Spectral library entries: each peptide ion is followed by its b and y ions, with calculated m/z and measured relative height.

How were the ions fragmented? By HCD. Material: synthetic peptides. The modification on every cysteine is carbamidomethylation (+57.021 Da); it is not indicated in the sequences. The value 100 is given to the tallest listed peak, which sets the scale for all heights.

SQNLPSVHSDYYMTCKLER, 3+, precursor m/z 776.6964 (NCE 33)
- 175.12 16 <y1+>
- 216.10 100 <b2+>
- 304.16 2 <y2+>
- 330.14 62 <b3+>
- 403.71 1 <y6++>
- 417.25 7 <y3+>
- 443.22 11 <b4+>
- 545.34 7 <y4+>
- 550.77 1 <y8++>
- 705.37 12 <y5+>
- 733.33 3 <y11++>
- 801.86 28 <y12++>
- 806.42 19 <y6+>
- 851.39 6 <y13++>
- 894.91 6 <y14++>
- 937.46 22 <y7+>
- 943.43 58 <y15++>
- 999.97 7 <y16++>
- 1057.00 5 <y17++>
- 1100.52 11 <y8+>
- 1263.59 11 <y9+>
- 1378.61 10 <y10+>
- 1465.65 17 <y11+>
- 1602.70 3 <y12+>

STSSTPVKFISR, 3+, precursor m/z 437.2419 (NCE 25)
- 189.09 15 <b2+>
- 262.15 1 <y2+>
- 325.70 2 <y5++>
- 375.24 3 <y3+>
- 423.76 18 <y7++>
- 474.29 6 <y8++>
- 517.80 7 <y9++>
- 522.30 7 <y4+>
- 561.32 100 <y10++>
- 611.84 11 <y11++>
- 650.40 4 <y5+>
- 846.52 7 <y7+>

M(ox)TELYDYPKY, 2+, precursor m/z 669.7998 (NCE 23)
- 182.08 6 <y1+>
- 249.09 75 <b2+>
- 310.18 18 <y2+>
- 378.13 43 <b3+>
- 407.23 100 <y3+>
- 424.69 1 <y6++>
- 491.22 34 <b4+>
- 570.29 53 <y4+>
- 579.26 9 <b9++>
- 654.28 13 <b5+>
- 685.32 48 <y5+>
- 769.31 29 <b6+>
- 848.38 91 <y6+>
- 932.37 33 <b7+>
- 961.47 78 <y7+>
- 1029.42 5 <b8+>
- 1090.51 78 <y8+>
- 1157.52 1 <b9+>
- 1191.56 20 <y9+>